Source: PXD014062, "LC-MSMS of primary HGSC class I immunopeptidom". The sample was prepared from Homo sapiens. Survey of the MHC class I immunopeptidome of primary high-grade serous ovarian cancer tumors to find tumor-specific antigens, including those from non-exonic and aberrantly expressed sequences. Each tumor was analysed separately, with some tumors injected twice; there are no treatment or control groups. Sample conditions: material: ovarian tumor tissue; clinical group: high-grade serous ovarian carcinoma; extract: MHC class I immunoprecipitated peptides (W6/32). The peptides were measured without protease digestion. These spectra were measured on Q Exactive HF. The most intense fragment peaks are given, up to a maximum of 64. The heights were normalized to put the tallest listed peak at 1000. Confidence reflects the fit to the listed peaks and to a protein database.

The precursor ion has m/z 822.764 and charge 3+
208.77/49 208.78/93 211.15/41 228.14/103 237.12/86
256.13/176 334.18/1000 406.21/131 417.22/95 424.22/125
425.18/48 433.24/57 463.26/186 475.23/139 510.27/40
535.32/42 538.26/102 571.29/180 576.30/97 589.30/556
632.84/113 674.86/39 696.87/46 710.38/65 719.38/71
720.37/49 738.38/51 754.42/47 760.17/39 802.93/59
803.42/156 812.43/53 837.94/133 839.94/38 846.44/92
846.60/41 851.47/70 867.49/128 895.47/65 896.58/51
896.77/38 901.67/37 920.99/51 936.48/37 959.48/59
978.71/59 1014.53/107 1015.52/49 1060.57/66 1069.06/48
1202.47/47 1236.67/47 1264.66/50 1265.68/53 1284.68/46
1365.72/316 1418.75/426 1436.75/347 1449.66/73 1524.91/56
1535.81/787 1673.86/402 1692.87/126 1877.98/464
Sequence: AESHLSLLYHLTAVSSPAPGTPAF
Match confidence: firm, 99%
Mods: none
Molecular formula: C113H172N28O34
Calculated monoisotopic mass: 2465.2591 Da
Share of listed intensity explained: 65%
Cleavages seen: 13 of 23
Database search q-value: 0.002
Protein match: IgG receptor FcRn large subunit p51 (FCGRT, P55899)
Location: 24-47
Species: Homo sapiens
Precursor neutral mass: 2465.270 Da
Order not shown by the fragments: A1-H4, S6-L7, S15-A18, P19-T21, A23-F24
Assigned peaks: y2 = 237.12 | y3 = 334.18 | y6 = 589.30 | b4 = 425.18 | b5 = 538.26 | b7 = 738.38 | b8 = 851.47 | b9 = 1014.53 | b10++ = 576.30 | b11 = 1264.66 | b11++ = 632.84 | b12 = 1365.72 | b13 = 1436.75 | b14 = 1535.81 | b18 = 1877.98 | y4-H2O = 417.22 | y6-H2O = 571.29 | b7-H2O = 720.37 | b13-H2O = 1418.75 | b15-H2O++ = 802.93 | b16-H2O++ = 846.44 | a5 = 510.27 | a7 = 710.38 | a11 = 1236.67 | SPA internal = 256.13 | PAPGT internal = 424.22